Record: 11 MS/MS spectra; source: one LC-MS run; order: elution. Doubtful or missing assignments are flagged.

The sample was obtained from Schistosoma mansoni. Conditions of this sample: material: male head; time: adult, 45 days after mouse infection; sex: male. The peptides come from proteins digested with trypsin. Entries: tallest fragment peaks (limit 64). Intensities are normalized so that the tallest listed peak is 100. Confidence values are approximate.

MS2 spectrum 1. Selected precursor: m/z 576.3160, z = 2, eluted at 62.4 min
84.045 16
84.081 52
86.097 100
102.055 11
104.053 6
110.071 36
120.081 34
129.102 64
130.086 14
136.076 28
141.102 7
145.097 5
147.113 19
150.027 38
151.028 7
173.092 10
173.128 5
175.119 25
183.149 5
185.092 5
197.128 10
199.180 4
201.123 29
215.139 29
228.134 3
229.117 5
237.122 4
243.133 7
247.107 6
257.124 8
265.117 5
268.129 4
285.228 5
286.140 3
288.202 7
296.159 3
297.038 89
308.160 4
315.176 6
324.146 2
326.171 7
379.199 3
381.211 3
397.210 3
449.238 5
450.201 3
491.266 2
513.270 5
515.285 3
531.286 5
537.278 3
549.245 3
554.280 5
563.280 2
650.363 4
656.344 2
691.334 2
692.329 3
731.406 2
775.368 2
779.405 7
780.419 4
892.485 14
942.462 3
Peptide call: MKLELAQYR (90%); or KMLELAQYR (5%)
Mods: none
Precursor mass error: +0.5 ppm
Share of listed intensity explained: 33%
Backbone bonds with an ion: 5 of 8
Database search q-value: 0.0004
Peak identities (top candidate):
175.119,y1+
537.278,y4+
650.363,y5+
779.405,y6+
892.485,y7+
84.045,immonium E-H2O
84.081,immonium K-NH3
86.097,immonium L/I
102.055,immonium E
104.053,immonium M
136.076,immonium Y

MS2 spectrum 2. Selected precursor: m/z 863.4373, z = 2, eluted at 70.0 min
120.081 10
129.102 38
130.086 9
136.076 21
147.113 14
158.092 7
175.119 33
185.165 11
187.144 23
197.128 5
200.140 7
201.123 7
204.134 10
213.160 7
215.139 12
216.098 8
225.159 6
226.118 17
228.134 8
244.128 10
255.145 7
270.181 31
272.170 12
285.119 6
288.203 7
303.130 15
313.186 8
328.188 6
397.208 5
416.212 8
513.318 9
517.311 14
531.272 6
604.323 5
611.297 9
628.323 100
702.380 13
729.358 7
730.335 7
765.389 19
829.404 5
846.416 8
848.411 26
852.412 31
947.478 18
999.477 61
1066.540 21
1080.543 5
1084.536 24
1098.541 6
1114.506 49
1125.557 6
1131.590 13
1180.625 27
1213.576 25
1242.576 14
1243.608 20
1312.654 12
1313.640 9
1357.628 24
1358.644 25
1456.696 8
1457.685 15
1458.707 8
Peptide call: GVIVDKDFSHPQMPR (99%)
Mods: none
Precursor mass error: -3.9 ppm
Share of listed intensity explained: 47%
Backbone bonds with an ion: 9 of 14
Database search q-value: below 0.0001
Peak identities:
175.119,y1+
272.170,y2+
531.272,y4+
628.323,y5+
852.412,y7+
999.477,y8+
1114.506,y9+
1357.628,y11+
1456.696,y12+
270.181,b3+
158.092,y1-NH3+
255.145,y2-NH3+
611.297,y5-NH3+
1080.543,b10-H2O+
129.102,a2+
185.165,internal VI-CO
213.160,internal VI
226.118,internal PQ
244.128,internal DK
328.188,internal IVD
120.081,immonium F

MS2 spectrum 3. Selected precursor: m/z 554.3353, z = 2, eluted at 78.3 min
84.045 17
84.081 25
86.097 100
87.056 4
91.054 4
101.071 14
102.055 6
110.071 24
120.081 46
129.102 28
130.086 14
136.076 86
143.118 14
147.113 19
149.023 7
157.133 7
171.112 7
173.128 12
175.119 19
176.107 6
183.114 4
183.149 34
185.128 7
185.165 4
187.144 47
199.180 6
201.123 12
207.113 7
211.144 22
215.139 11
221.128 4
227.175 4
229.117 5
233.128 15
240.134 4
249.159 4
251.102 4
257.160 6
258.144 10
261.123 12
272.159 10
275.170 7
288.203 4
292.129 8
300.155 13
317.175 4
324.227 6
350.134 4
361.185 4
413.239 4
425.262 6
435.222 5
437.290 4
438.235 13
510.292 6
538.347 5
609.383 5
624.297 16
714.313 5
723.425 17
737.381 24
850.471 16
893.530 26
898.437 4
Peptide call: TLGINALHIR (99%)
Mods: none
Precursor mass error: +0.0 ppm
Share of listed intensity explained: 31%
Backbone bonds with an ion: 8 of 9
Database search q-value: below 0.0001
Peak identities:
175.119,y1+
288.203,y2+
425.262,y3+
538.347,y4+
609.383,y5+
723.425,y6+
893.530,y8+
215.139,b2+
272.159,b3+
187.144,a2+
86.097,immonium L/I
87.056,immonium N
110.071,immonium H

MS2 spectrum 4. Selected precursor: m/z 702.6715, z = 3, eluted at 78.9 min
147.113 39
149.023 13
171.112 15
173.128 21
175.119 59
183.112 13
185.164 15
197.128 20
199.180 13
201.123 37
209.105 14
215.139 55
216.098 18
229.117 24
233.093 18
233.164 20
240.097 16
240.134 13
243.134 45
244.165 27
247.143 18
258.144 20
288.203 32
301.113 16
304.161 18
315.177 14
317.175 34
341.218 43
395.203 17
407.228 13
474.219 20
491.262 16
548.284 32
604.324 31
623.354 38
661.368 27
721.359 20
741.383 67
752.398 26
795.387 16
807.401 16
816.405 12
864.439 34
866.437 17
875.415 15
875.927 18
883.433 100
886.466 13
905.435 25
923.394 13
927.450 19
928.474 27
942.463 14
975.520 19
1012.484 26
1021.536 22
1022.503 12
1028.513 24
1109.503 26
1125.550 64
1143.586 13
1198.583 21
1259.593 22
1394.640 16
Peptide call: GDQLLSVNGISVESEHHER (90%)
Mods: none
Precursor mass error: -10.0 ppm
Share of listed intensity explained: 9%
Backbone bonds with an ion: 5 of 18
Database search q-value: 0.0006
Peak identities:
175.119,y1+
304.161,y2+
923.394,y7+
1109.503,y9+
301.113,b3+
866.437,b9-H2O+

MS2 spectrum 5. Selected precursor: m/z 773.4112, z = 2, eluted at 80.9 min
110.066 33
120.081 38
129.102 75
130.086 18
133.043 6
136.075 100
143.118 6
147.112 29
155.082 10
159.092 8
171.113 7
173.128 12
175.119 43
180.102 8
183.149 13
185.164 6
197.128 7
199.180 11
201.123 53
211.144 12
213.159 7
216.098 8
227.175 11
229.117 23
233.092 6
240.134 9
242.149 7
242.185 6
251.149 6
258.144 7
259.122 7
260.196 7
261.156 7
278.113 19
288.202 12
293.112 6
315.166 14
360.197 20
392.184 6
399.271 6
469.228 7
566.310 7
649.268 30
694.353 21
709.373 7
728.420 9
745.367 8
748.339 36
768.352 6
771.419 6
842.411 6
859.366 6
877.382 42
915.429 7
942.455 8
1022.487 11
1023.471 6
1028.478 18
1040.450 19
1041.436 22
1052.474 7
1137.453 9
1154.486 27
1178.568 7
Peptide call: LKM[Oxidation]NDLSPEELIK (90%)
Mods: oxidation on M3
Precursor mass error: -2.7 ppm
Share of listed intensity explained: 14%
Backbone bonds with an ion: 4 of 12
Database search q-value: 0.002
Peak identities:
147.112,y1+
260.196,y2+
728.420,y6+
242.185,b2+
129.102,y1-H2O+
130.086,y1-NH3+
Probably mixed in: DLYNYEVC[Carbamidomethyl]EGQR (2+, m/z 773.34): y1+ 175.119, b2+ 229.117, y3+ 360.197, b3+ 392.184, y5+ 649.268, y6+ 748.339, y7+ 877.382, y8+ 1040.450, y9+ 1154.486

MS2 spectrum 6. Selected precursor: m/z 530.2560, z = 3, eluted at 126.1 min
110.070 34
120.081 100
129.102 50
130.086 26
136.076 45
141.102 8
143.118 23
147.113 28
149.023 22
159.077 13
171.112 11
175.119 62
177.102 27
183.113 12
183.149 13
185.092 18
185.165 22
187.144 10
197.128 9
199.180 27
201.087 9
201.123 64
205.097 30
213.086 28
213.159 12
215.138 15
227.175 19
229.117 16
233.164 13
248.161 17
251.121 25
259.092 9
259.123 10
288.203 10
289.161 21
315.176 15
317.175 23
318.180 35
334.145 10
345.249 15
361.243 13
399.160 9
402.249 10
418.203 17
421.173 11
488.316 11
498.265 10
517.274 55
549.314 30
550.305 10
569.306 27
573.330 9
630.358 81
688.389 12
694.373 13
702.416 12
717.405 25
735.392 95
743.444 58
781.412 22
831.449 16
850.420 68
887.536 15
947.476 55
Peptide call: MFSAEEISSM[Oxidation]VLTK (90%)
Mods: oxidation on M10
Precursor mass error: -3.9 ppm
Share of listed intensity explained: 18%
Backbone bonds with an ion: 5 of 13
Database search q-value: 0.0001
Peak identities:
147.113,y1+
248.161,y2+
361.243,y3+
694.373,y6+
781.412,y7+
129.102,y1-H2O+
130.086,y1-NH3+
251.121,a2+
120.081,immonium F

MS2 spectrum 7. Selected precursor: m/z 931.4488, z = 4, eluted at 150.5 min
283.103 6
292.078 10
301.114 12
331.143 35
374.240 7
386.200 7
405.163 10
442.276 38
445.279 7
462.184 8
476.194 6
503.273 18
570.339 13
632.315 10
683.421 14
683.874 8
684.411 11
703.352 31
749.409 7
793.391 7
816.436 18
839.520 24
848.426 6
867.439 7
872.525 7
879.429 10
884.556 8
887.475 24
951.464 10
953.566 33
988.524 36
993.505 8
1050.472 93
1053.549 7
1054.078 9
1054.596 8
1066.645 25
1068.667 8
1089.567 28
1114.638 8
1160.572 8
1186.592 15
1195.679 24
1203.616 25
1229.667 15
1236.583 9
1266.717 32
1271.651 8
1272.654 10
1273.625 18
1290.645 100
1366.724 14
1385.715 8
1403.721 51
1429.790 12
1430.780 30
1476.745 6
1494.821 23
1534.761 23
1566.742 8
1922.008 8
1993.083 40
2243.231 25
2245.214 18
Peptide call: NADMSEEM[Oxidation]QEDAIHIAAGAIDKHDLEKDIAANIK (55%); or NADM[Oxidation]SEEMQEDAIHIAAGAIDKHDLEKDIAANIK (35%)
Peak identities (top candidate):
374.240,y3+
445.279,y4+
872.525,y8+
1114.638,y10+
1229.667,y11+
1366.724,y12+
683.874,y12++
1494.821,y13+
1922.008,y18+
1993.083,y19+
2243.231,y21+
301.114,b3+
988.524,y19-NH3++
283.103,b3-H2O+

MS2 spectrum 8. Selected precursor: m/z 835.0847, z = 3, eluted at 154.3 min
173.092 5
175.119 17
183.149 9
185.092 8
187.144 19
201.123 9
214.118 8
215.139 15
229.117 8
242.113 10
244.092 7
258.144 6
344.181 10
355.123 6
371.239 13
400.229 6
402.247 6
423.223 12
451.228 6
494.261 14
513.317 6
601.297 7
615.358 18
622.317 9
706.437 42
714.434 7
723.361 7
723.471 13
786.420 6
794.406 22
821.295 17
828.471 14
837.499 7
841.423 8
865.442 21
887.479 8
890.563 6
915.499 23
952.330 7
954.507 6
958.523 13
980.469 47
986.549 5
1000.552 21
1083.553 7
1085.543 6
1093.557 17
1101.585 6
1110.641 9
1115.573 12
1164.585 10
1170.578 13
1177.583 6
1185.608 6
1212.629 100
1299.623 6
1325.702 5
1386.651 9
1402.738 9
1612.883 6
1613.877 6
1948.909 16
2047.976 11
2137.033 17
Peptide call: VEAM[Oxidation]EALASYPLPDGSTLEIGPAR (90%)
Mods: oxidation on M4
Precursor mass error: +0.4 ppm
Share of listed intensity explained: 28%
Backbone bonds with an ion: 8 of 23
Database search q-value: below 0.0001
Peak identities:
175.119,y1+
400.229,y4+
513.317,y5+
1000.552,y10+
1115.573,y11+
1212.629,y12+
1325.702,y13+
229.117,b2+
1093.557,y21-H2O++
201.123,a2+
344.181,internal TLE
423.223,internal PLPD

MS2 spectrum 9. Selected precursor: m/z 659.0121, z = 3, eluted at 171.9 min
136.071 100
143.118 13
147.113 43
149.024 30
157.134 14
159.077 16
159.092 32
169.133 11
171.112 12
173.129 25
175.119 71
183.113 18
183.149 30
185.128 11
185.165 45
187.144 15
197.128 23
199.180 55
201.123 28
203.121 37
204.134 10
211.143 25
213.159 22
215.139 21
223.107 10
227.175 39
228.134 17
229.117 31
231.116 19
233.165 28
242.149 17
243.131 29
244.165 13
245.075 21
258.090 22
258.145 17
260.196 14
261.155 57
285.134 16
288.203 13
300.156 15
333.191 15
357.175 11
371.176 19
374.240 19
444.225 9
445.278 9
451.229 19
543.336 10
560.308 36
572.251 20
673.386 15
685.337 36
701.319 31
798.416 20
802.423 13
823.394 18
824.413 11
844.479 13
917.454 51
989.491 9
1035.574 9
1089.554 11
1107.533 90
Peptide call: DKAPC[Carbamidomethyl]ILFIDEIDAIGGK (99%)
Mods: carbamidomethylation on C5
Precursor mass error: +0.6 ppm
Share of listed intensity explained: 26%
Backbone bonds with an ion: 12 of 17
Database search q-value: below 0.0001
Peak identities:
147.113,y1+
204.134,y2+
261.155,y3+
374.240,y4+
445.278,y5+
560.308,y6+
673.386,y7+
802.423,y8+
917.454,y9+
572.251,b5+
685.337,b6+
798.416,b7+
228.134,internal IGG
242.149,internal AIG
300.156,internal IDA
357.175,internal DAIG
371.176,internal PC[Carbamidomethyl]I

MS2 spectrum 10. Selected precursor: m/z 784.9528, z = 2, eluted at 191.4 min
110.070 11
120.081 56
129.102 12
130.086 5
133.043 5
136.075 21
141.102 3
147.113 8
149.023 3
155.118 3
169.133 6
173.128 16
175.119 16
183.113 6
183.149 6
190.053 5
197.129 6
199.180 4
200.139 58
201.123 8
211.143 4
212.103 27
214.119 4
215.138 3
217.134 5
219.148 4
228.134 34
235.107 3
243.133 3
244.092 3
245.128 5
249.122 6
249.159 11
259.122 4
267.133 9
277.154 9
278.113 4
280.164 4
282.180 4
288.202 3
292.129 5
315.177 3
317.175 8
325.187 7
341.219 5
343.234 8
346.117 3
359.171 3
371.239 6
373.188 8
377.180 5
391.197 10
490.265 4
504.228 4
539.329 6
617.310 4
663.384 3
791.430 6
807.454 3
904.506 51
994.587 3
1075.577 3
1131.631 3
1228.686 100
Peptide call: NIIPNIPFQMLLR (99%)
Mods: none
Precursor mass error: +0.1 ppm
Share of listed intensity explained: 60%
Backbone bonds with an ion: 7 of 12
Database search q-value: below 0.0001
Peak identities:
175.119,y1+
288.202,y2+
807.454,y6+
904.506,y7+
1131.631,y9+
1228.686,y10+
228.134,b2+
341.219,b3+
200.139,a2+
183.149,internal IP-CO
211.143,internal IP
212.103,internal PN
217.134,internal PF-CO
245.128,internal PF
325.187,internal IPN
373.188,internal PFQ
504.228,internal PFQM
617.310,internal PFQML
120.081,immonium F

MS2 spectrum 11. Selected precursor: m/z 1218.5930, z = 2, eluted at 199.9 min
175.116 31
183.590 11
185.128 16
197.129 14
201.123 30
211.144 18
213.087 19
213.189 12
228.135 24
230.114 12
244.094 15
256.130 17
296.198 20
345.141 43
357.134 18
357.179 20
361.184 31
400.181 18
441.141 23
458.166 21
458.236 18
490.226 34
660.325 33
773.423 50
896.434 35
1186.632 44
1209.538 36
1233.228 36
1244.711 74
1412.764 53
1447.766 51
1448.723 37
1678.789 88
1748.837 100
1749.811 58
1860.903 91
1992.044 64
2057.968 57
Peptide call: SAADMVLADDNFNSIVLAVEEGR (90%)
Mods: none
Precursor mass error: +3.1 ppm
Share of listed intensity explained: 37%
Backbone bonds with an ion: 10 of 22
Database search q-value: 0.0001
Peak identities:
175.116,y1+
361.184,y3+
490.226,y4+
660.325,y6+
773.423,y7+
1186.632,y11+
1447.766,y13+
1748.837,y16+
230.114,b3+
345.141,b4+
458.166,b5-H2O+
2057.968,b20-H2O+